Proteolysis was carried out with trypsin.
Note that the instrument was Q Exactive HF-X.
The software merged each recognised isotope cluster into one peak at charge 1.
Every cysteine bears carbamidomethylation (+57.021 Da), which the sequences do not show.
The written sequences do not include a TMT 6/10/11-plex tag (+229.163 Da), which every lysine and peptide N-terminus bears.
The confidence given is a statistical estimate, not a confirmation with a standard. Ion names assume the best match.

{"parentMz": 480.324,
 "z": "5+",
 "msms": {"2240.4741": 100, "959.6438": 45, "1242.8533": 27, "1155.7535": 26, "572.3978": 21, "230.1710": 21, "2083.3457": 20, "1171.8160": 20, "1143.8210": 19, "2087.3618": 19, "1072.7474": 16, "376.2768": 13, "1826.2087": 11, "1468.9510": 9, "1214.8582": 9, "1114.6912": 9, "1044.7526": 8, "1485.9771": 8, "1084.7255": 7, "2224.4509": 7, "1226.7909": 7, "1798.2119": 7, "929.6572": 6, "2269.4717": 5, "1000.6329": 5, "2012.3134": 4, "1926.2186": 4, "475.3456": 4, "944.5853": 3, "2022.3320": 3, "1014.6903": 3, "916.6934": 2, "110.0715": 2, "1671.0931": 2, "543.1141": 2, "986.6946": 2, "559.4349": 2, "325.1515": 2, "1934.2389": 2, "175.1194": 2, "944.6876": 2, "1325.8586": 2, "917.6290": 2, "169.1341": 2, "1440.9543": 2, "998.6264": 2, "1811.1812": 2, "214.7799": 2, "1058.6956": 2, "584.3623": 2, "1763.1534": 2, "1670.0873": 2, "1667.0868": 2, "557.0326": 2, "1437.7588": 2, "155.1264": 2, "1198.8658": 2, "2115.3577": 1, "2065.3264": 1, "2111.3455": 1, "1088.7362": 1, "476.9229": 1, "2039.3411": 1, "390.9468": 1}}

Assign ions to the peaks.
y1 (376.2768), y2 (475.3456), y3 (572.3978), y4 (929.6572), y5 (1058.6956), y6 (1155.7535), y7 (1226.7909), y8 (1325.8586), y10 (1811.1812), b2 (944.6876), b3 (1072.7474), b4 (1171.8160), b5 (1242.8533), b7 (1468.9510), b8 (1826.2087), b10 (2022.3320), a1 (559.4349), a2 (916.6934), a3 (1044.7526), a4 (1143.8210), a5 (1214.8582), a7 (1440.9543), a8 (1798.2119), prec-NH3^5+ (476.9229), int(PEK) (584.3623), whole tag (230.1710)

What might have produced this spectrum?
KKQVAPEKPVK
Match confidence: 99%

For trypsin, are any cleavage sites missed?
2, located after K1 and K2.